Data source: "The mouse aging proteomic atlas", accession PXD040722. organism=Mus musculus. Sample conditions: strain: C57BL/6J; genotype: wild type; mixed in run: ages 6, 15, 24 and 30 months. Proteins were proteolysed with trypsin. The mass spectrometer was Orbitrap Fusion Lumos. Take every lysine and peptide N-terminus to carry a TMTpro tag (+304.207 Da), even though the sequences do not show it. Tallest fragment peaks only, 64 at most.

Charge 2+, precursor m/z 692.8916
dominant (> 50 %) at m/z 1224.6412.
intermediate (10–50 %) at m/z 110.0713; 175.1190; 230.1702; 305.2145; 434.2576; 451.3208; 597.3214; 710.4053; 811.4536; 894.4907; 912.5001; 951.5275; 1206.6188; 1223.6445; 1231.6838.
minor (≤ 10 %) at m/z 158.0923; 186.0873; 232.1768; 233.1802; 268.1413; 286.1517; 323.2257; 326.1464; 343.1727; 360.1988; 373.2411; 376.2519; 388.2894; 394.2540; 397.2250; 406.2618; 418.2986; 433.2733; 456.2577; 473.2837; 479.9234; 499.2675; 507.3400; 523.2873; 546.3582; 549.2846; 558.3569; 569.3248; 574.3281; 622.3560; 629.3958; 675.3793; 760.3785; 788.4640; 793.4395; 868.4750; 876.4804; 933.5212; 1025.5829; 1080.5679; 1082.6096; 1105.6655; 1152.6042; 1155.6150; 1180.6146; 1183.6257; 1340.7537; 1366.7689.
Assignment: EYLTTLGQR (prob. 99%)
PTMs: only the fixed ones | Molecular formula: C55[13C]7H102N14[15N]2O19 | Monoisotopic mass: 1383.7683 Da | Precursor error: +0.3 ppm | Residues the ladder does not order: none
Fragment annotation: y1 = 175.1190, y8 = 951.5275, b1 = 434.2576, b2 = 597.3214, b5-H2O = 894.4907, b3 = 710.4053, b4 = 811.4536, whole tag = 305.2145, b5 = 912.5001, y6 = 675.3793, y5 = 574.3281, y7 = 788.4640, y3-NH3 = 343.1727, y3 = 360.1988, y2-NH3 = 286.1517, y4 = 473.2837, y4-NH3 = 456.2577, a1 = 406.2618, b4-H2O = 793.4395, y1-NH3 = 158.0923, b6 = 1025.5829, b7 = 1082.6096, a2 = 569.3248, y8-H2O = 933.5212